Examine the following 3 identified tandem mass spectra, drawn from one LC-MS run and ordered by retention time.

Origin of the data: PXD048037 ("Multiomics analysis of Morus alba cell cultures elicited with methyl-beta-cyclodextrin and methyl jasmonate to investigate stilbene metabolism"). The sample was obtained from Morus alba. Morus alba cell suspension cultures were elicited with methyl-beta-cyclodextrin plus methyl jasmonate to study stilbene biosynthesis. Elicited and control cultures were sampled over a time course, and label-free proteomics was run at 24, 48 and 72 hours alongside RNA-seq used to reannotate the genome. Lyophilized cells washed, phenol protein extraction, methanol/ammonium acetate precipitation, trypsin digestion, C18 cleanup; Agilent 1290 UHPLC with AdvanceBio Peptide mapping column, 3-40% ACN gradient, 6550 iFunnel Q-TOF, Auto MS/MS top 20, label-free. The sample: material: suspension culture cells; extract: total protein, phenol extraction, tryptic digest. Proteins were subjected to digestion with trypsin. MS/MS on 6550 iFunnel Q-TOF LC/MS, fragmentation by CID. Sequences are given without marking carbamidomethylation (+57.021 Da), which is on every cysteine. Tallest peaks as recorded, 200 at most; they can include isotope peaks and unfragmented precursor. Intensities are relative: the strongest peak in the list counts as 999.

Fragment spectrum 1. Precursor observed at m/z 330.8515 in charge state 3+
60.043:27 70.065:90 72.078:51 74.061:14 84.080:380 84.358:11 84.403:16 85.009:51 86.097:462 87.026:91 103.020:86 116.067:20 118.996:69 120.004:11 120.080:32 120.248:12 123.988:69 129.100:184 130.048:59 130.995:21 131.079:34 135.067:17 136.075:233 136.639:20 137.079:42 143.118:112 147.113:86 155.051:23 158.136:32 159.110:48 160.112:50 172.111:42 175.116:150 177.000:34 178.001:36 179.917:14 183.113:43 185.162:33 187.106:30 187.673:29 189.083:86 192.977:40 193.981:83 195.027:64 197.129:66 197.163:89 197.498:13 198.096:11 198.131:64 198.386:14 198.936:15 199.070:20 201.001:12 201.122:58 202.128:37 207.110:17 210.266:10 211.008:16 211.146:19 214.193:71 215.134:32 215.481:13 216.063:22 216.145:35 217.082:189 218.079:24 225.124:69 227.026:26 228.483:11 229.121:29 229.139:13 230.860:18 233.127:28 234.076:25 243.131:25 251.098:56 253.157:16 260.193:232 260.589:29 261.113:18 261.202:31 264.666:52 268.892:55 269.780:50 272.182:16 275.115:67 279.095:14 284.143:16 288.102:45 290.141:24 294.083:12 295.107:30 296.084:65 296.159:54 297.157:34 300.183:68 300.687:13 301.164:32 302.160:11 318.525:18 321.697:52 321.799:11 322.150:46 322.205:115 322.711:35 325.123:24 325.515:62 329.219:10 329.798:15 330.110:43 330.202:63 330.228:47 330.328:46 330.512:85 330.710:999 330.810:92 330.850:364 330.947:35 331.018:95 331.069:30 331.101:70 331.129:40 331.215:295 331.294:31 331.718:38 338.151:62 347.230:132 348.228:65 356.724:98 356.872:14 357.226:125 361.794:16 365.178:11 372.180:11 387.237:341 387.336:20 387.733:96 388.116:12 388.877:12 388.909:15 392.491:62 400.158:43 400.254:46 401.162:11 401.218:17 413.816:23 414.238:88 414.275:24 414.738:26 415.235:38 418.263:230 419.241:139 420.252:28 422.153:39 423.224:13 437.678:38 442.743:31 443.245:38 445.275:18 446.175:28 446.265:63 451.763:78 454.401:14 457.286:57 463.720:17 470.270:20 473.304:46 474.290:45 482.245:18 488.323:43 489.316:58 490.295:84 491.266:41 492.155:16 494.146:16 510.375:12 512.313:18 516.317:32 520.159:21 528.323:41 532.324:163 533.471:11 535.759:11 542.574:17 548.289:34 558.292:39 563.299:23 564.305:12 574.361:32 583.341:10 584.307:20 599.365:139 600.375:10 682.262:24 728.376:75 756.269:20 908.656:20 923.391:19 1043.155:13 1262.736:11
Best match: YDIAAGRPK (confidence 99%)
Modified residues: none
Formula: C44H71N13O13
Cleavages seen: 6 of 8
Observed mass: 989.533 Da
Residues whose order the peaks leave open: G6-P8
Peak labels:
Imm-P 70.07
y1^2+ 74.06
Imm-K-NH3 84.08
Imm-L/I 86.10
y1-H2O 129.10
Imm-Y 136.08
Imm-Y 13C 137.08
y1 147.11
a2 251.10
y5^2+ 264.67
b2 279.10
y6^2+ 300.18
y6^2+ 13C 300.69
precursor^3+ 330.85
y7^2+ 356.72
y8^2+ 414.24
y8^2+ 13C 414.74
y4 457.29
y5 528.32
y6 599.37

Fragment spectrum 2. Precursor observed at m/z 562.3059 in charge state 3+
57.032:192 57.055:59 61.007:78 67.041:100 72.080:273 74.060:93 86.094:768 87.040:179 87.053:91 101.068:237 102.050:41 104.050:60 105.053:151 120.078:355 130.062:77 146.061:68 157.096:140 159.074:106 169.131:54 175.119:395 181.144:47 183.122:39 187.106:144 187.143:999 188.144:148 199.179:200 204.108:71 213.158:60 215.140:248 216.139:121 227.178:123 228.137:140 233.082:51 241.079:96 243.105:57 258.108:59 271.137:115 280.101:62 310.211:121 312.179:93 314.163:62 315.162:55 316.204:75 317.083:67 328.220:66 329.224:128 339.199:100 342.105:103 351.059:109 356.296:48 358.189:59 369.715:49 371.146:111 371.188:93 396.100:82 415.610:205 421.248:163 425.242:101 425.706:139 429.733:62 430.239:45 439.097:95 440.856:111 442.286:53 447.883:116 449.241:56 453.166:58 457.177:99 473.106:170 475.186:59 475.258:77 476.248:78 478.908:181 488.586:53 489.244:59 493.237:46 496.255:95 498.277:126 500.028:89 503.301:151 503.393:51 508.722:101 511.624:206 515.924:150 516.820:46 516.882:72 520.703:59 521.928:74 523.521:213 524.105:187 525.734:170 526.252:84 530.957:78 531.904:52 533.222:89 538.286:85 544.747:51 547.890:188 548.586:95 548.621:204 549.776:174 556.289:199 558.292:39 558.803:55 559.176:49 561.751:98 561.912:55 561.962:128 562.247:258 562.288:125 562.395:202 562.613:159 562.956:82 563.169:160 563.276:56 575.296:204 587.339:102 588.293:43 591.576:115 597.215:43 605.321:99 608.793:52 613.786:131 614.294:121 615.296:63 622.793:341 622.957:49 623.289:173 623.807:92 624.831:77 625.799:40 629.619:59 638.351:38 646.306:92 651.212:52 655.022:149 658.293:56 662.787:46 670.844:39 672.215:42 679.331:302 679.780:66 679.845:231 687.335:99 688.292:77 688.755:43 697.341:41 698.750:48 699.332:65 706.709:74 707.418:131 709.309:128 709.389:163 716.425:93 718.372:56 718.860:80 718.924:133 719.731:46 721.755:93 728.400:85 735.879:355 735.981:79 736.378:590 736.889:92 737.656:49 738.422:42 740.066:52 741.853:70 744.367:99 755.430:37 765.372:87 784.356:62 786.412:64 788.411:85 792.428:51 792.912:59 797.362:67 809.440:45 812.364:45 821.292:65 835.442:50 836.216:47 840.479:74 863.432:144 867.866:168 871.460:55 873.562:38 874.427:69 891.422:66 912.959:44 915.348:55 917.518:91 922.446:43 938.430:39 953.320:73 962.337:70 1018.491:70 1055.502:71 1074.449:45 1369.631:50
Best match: TLLLEQYDFLHHR (confidence 90%)
Modified residues: none
Formula: C78H117N21O21
Cleavages seen: 8 of 12
Observed mass: 1683.896 Da
Residues whose order the peaks leave open: E5-D8, F9-L10
Peak labels:
a1 74.06
Imm-L/I 86.09
y1 175.12
a2 187.14
a2 13C 188.14
b2 215.14
b3-H2O 310.21
y2 312.18
b3 328.22
y3 449.24
precursor-H2O^3+ 556.29
y9-H2O^2+ 613.79
y9-H2O^2+ 13C 614.29
y9^2+ 622.79
y10^2+ 679.33
y5 709.39
y11^2+ 735.88
y11^2+ 13C 736.38
y12^2+ 792.43

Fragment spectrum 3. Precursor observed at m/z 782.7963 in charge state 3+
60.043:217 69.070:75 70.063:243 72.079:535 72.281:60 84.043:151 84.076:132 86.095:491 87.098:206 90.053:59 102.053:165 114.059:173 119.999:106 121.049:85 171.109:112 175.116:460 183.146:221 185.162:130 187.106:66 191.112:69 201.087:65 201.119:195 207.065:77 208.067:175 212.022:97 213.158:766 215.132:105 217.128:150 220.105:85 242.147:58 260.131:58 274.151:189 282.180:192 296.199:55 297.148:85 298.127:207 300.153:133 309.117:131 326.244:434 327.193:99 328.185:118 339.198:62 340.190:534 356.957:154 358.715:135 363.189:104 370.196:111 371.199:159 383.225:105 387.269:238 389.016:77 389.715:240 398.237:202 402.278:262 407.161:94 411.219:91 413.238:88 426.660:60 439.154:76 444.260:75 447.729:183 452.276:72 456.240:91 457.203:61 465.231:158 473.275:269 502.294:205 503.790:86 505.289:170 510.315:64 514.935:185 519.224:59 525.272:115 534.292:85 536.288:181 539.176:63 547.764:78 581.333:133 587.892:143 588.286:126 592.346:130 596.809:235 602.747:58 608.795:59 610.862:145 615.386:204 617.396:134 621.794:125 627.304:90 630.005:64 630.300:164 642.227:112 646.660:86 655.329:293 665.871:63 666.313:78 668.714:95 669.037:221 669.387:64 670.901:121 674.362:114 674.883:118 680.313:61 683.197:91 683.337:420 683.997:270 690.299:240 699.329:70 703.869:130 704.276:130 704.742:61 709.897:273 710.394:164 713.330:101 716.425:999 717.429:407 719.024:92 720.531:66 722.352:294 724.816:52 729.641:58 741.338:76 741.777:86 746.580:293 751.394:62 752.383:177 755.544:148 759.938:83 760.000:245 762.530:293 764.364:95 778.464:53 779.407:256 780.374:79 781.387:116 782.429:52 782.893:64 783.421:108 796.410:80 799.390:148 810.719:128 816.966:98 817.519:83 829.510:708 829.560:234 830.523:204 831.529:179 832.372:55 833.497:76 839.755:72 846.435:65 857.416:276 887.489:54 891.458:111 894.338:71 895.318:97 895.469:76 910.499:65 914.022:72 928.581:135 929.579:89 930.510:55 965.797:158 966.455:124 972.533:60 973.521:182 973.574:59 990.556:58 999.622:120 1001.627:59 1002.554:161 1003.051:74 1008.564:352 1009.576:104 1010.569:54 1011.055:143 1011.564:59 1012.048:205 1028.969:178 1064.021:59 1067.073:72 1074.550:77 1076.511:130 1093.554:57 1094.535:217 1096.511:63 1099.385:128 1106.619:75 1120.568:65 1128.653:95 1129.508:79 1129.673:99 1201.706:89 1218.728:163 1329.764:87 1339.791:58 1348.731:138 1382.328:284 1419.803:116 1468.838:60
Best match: VLLPIANGTEPIEAVITIDVLR (confidence 99%)
Modified residues: none
Formula: C107H184N26O32
Cleavages seen: 13 of 21
Observed mass: 2345.367 Da
Residues whose order the peaks leave open: V1-L2, P4-G8, T9-E10, P11-I12, V20-L21
Peak labels:
Imm-P 70.06
Imm-V 72.08
Imm-E-H2O 84.04
Imm-L/I 86.10
y1 175.12
a2 185.16
b2 213.16
int(PIA) 282.18
int(EAV) 300.15
b3 326.24
int(IDV) 328.19
y6^2+ 358.72
y3 387.27
int(PIEA) 411.22
int(IEAV) 413.24
y4 502.29
y5 615.39
y6 716.43
y6 13C 717.43
b8 778.46
y7 829.51
y8 928.58
y8 13C 929.58
b10-H2O 990.56
y9 999.62
y19-NH3^2+ 1002.55
y19-NH3^2+ 13C 1003.05
b10 1008.56
b10 13C 1009.58
y19^2+ 1011.06
y19^2+ 13C 1011.56
y10 1128.65
b12 1218.73